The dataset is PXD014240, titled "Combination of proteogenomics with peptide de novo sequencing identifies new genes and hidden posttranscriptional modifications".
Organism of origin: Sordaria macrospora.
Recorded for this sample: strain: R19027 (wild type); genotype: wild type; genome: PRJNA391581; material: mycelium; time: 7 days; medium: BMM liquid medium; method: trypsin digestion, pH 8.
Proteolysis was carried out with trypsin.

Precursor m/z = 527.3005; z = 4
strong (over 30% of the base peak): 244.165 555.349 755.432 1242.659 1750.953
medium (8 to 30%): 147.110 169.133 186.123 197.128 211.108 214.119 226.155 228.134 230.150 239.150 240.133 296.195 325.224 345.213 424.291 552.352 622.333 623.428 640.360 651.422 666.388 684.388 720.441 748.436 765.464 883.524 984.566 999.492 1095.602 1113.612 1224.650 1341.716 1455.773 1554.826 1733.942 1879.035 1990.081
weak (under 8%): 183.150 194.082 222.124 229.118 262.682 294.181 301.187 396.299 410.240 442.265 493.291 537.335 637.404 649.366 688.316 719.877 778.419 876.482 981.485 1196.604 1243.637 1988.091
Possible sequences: {"VQKPVVNVEETKAEPITPK": "secure"}
Mods: none
Share of listed intensity explained: 81%
Cleavages seen: 14 of 18
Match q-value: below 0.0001
Protein's organism: Sordaria macrospora
Neutral mass: 2105.173 Da
Order taken from the database: V1-Q2, P4-V5, P15-I16, P18-K19
Interpreted peaks:
169.133  internal PV-CO
186.123  internal VN-CO
197.128  internal PV
211.108  b2-NH3
214.119  internal VN
226.155  y2-H2O
228.134  b2
229.118  internal VE
230.150  internal TK
244.165  y2
296.195  internal PVV
301.187  internal TKA
325.224  internal KPV
345.213  y3
410.240  internal PVVN
424.291  internal KPVV
442.265  y8^2+
537.335  y5-H2O
552.352  b5
555.349  y5
651.422  b6
666.388  y6-H2O
684.388  y6
719.877  y13-NH3^2+
748.436  b7-NH3
755.432  y7
765.464  b7
883.524  y8
984.566  y9
1095.602  y10-H2O
1113.612  y10
1224.650  y11-H2O
1242.659  y11
1341.716  y12
1455.773  y13
1554.826  y14
1733.942  y16-NH3
1750.953  y16
1879.035  y17
1990.081  y18-NH3